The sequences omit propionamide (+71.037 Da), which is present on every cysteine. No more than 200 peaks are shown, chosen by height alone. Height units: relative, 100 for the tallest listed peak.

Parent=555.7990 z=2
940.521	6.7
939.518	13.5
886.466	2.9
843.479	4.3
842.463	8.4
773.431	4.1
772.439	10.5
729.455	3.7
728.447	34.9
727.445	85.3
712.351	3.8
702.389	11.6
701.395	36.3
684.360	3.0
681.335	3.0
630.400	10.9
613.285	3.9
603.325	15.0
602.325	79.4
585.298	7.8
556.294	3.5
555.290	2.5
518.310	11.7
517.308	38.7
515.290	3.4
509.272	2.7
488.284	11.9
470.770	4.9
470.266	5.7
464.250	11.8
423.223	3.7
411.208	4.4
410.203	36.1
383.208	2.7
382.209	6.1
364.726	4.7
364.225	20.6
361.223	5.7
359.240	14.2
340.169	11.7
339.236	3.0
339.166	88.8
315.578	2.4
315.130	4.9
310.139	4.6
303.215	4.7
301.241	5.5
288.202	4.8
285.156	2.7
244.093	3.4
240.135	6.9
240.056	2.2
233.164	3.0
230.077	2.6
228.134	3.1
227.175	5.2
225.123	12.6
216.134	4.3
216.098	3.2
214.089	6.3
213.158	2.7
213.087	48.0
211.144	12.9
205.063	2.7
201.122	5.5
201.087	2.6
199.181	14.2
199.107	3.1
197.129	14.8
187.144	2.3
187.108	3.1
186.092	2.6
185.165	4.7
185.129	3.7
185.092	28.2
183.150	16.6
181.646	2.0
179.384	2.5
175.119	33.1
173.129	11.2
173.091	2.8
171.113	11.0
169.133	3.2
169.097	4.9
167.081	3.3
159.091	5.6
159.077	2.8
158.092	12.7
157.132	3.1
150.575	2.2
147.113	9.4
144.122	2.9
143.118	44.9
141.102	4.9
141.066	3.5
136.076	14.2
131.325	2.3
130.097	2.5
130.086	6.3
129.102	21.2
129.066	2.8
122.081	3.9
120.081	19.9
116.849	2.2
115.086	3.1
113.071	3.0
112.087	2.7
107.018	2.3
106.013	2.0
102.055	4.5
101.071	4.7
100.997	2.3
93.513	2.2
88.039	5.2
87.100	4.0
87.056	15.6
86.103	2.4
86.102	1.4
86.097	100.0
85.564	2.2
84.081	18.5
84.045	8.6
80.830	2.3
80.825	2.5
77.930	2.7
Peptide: (pyro)-QLNAVNEAIR
Assignment confidence: near certain, 99%
Theoretical neutral mass: 1109.5829 Da
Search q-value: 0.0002
Measured neutral mass: 1109.583 Da
Order not fixed by the main ion series: Q1-L2
Ion assignments:
* 84.045 = a1
* 86.097 = immonium L/I
* 87.056 = immonium N
* 101.071 = immonium Q
* 102.055 = immonium E
* 112.087 = immonium R-NH3
* 143.118 = internal AV-CO
* 144.122 = internal AV-CO iso1
* 157.132 = internal AI-CO
* 158.092 = y1-NH3
* 171.113 = internal AV
* 173.091 = internal EA-CO
* 175.119 = y1
* 185.129 = internal AI
* 197.129 = a2
* 201.087 = internal EA
* 216.098 = internal NE-CO
* 225.123 = b2
* 228.134 = internal LN
* 244.093 = internal NE
* 285.156 = internal NAV
* 288.202 = y2
* 315.130 = internal NEA
* 339.166 = b3
* 340.169 = b3 iso1
* 359.240 = y3
* 382.209 = a4
* 410.203 = b4
* 411.208 = b4 iso1
* 488.284 = y4
* 509.272 = b5
* 585.298 = y5-NH3
* 602.325 = y5
* 603.325 = y5 iso1
* 684.360 = y6-NH3
* 701.395 = y6
* 886.466 = y8

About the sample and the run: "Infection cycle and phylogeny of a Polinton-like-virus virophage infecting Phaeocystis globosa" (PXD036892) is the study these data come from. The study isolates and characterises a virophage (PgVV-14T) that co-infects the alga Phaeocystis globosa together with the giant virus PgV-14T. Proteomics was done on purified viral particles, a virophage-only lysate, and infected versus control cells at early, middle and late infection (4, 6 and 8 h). Cleaved with trypsin. The spectra were recorded with HCD fragmentation.